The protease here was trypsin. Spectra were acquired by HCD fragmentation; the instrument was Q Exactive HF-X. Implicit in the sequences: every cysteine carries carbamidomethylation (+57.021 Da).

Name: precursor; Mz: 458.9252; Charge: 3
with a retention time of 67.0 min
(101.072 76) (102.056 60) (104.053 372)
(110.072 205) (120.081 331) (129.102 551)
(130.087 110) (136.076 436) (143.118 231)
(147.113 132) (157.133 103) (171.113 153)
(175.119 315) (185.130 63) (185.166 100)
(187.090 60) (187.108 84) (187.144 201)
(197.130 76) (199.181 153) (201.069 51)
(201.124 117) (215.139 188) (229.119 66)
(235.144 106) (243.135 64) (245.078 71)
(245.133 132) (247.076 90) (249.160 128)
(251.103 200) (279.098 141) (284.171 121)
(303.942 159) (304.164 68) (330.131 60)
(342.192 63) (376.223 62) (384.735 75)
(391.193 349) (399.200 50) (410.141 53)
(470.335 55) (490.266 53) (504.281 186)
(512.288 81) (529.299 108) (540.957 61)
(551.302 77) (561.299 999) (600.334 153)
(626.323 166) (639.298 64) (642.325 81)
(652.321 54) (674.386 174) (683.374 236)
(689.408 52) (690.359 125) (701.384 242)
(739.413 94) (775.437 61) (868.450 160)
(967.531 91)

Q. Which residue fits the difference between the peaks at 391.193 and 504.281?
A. The spacing comes out at 113.088. That corresponds to leucine or isoleucine (L/I), residue mass 113.084.

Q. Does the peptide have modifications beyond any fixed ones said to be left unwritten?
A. Negative.

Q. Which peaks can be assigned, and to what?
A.
y1 +R: 175.119
y2 +E: 304.164
y3 +S: 391.193
y4 +L: 504.281
y5 +G: 561.299
y6 +L: 674.386
y7 +T: 775.437
b5: 529.299
b6 +A: 600.334
b7 +T: 701.384
b7-H2O: 683.374
b7-H2O^2: 342.192
immonium E: 102.056

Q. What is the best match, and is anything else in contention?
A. KSELAATLGLSER
Confidence: 0.99
Another precursor seems to contribute: MDYVEINIDHK, charge 3, m/z 459.56; its peaks: y1 147.113, b2 247.076, y2 284.171, y3 399.200, b3 410.141, y5 626.323, y6 739.413, y7 868.450